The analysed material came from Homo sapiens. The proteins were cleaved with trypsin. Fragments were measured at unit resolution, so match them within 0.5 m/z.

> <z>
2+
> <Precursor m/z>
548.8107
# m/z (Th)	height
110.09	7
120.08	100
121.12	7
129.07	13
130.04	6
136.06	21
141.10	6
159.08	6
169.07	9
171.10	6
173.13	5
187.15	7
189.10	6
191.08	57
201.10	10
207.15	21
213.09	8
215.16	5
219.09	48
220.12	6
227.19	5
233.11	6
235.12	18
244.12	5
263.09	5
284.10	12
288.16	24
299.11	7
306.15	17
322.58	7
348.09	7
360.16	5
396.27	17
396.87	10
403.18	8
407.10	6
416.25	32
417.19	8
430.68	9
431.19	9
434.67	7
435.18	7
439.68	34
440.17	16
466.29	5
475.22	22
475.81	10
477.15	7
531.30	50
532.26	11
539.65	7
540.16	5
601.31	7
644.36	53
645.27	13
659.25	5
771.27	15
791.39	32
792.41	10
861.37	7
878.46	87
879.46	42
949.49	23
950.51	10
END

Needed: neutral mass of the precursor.
1095.607 Da, which is the difference m/z − 1.00728 multiplied by 2.

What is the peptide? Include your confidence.
FASFIDKVR(me) 85%; or FASFIDK(me)VR 5%

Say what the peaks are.
y(1)-H2O at 171.10, y(1) at 189.10, a(2) at 191.08, b(2)-H2O at 201.10, b(2) at 219.09, y(2) at 288.16, b(3) at 306.15, y(6)²⁺ or b(7)-H2O²⁺ at 396.27, y(3) at 416.25, y(3) isotope at 417.19, y(7)-H2O²⁺ at 430.68, b(4)-H2O at 435.18, y(7)²⁺ at 439.68, y(8)²⁺ at 475.22, y(4) at 531.30, y(4) isotope at 532.26, y(5) at 644.36, y(5) isotope at 645.27, y(6) at 791.39, y(6) isotope at 792.41, y(7)-NH3 at 861.37, y(7) at 878.46, y(7) isotope at 879.46, y(8) at 949.49, y(8) isotope at 950.51

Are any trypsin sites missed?
The sequence shows 1: after K7.

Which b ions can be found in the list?
b2 and b3.

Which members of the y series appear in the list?
y1, y2, y3, y4, y5, y6, y7 and y8.